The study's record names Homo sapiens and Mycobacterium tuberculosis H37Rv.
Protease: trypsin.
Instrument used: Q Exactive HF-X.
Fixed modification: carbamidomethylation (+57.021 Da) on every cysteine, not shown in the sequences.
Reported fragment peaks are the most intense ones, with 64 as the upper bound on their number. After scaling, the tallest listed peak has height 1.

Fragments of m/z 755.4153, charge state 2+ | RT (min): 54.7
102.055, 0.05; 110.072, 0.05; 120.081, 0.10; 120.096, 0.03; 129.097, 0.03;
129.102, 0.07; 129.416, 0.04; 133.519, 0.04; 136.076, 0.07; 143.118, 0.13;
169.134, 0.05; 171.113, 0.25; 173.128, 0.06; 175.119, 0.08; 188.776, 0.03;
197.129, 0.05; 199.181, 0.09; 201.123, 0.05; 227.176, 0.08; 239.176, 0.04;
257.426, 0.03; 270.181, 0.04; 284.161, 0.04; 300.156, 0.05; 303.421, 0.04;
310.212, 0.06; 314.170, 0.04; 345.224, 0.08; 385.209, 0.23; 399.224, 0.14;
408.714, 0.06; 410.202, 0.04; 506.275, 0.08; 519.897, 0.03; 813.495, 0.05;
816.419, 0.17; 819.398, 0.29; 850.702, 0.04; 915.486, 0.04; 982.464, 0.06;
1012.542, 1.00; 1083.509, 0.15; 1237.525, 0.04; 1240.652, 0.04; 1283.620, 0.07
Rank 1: AVVDIPVPTSADLGR, probability 99%
Modifications: none | Formula: C66H112N18O22 | Intensity explained: 55% | Protein match: Possible conserved transmembrane protein (Rv3104c, O05781) | Residues: 206-220 | Organism: Mycobacterium tuberculosis | Neutral mass: 1508.816 Da | Order not fixed by the main ion series: A1-V2, P8-D12, L13-G14
Fragment assignments:
1012.542 y10
171.113 b2
385.209 b4
816.419 y8
143.118 a2
175.119 y1
345.224 y3
310.212 int. IPV
408.714 y8(2+)
300.156 int. ADL
169.134 int. PV-CO
197.129 int. PV
270.181 b3
915.486 y9
1240.652 y12
314.170 int. VVD